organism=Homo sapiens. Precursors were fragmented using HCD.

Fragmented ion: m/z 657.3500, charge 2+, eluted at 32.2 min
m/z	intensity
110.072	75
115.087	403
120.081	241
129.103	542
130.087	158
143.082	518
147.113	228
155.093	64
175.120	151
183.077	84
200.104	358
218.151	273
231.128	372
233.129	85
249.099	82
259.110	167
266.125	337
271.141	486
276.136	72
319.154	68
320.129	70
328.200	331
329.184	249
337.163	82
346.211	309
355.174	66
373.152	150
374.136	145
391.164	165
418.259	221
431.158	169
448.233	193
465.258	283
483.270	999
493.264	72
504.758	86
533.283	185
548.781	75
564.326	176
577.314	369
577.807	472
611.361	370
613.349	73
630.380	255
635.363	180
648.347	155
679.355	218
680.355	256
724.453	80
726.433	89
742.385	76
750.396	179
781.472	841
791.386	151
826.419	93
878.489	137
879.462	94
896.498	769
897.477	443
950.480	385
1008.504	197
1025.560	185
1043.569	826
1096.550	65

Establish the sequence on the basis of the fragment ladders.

The precursor at m/z 657.3500, charge 2+, has a neutral mass of 1312.685 Da.

y series, C-terminal residue first, counted from water plus a proton (19.018):
y1 147.113: +128.095 = K
y2 218.151: +71.038 = A
y3 346.211: +128.060 = Q
y4 483.270: +137.059 = H
y5 611.361: +128.091 = K
y6 724.453: +113.092 = L/I
y7 781.472: +57.019 = G
y8 896.498: +115.026 = D
y9 1043.569: +147.071 = F
Interval from the last y ion to the full peptide (MH+): 270.12 = an unresolved gap

Starting from a proton (1.007), the b series reads from the N-terminus:
b2 143.082: +142.075 = a mass that would fit A + A
b3 271.141: +128.059 = Q
b ion 1096.550: +825.409 = an unresolved gap
What remains between the final b ion and the whole peptide (MH+, less water)? 199.13 = a gap (could be A + K, in either order)

Together the steps give <gap 142.075>QFDGLKHQAK, with each open stretch written as its mass. L = Leu or Ile.

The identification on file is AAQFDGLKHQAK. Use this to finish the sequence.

The gap of 142.075 is AA, calculated 142.074.
Whole peptide: calculated 1312.689 Da, measured 1312.685.

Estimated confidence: 90%
Labelled peaks: imm. H (110.072), a2 (115.087), imm. F (120.081), y1-H2O (129.103), y1-NH3 (130.087), b2 (143.082), y1 (147.113), int AQ (200.104), y2 (218.151), int HQ (266.125), b3 (271.141), int QF (276.136), y3-H2O (328.200), y3-NH3 (329.184), int HQA (337.163), y3 (346.211), int QFD (391.164), y4-H2O (465.258), y4 (483.270), b10++ (548.781), y10-H2O++ (577.314), y10-NH3++ (577.807), y5 (611.361), parent-H2O++ (648.347), y6 (724.453), y7 (781.472), y8-H2O (878.489), y8-NH3 (879.462), y8 (896.498), b9-H2O (950.480), y9-H2O (1025.560), y9 (1043.569), b10 (1096.550)